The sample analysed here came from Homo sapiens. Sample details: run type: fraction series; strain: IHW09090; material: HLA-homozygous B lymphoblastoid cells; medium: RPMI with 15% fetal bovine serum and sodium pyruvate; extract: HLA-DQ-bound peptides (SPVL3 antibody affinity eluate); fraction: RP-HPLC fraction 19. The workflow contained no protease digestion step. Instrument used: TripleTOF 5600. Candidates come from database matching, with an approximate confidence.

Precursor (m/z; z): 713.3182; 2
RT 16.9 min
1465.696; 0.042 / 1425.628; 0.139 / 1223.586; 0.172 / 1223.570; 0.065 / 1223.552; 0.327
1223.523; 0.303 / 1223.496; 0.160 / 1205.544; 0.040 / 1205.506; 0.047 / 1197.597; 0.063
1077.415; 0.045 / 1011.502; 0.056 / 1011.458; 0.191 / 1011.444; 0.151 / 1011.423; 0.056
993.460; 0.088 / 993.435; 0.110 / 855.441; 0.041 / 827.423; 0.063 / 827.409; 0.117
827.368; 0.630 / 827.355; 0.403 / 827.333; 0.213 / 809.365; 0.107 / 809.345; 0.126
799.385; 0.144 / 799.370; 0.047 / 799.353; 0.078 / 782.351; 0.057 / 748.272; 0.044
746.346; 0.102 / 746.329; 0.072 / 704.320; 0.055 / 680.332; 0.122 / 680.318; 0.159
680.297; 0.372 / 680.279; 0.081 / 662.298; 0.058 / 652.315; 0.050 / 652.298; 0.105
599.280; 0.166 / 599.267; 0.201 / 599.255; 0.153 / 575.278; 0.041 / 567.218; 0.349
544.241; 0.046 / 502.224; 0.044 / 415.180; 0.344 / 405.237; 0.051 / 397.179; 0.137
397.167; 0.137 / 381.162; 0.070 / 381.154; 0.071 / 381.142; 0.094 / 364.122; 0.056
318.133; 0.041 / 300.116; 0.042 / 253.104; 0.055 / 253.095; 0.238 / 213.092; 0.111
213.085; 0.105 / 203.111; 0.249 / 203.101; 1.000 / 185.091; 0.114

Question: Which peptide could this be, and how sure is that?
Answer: DHQGELFPSPDPS, 99%

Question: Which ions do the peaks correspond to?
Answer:
mz,ion
185.091,y2-H2O
203.101,y2
213.085,int(PD)
253.095,b2
300.116,y3-H2O
318.133,y3
364.122,b3-NH3
381.154,b3
397.167,y4-H2O
415.180,y4
502.224,y5
567.218,b5
599.267,y6
662.298,b6-H2O
680.297,b6
704.320,p-H2O^2+
746.329,y7
799.370,a7
809.365,b7-H2O
827.368,b7
993.435,b9-H2O
1011.458,b9
1205.506,b11-H2O
1223.523,b11
1425.628,p

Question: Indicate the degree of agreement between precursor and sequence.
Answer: Error +0.7 ppm vs. calculated m/z 713.3177.

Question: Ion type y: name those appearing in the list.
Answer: y2, y3, y4, y5, y6 and y7.

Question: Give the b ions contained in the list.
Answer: b2, b3, b5, b6, b7, b9 and b11.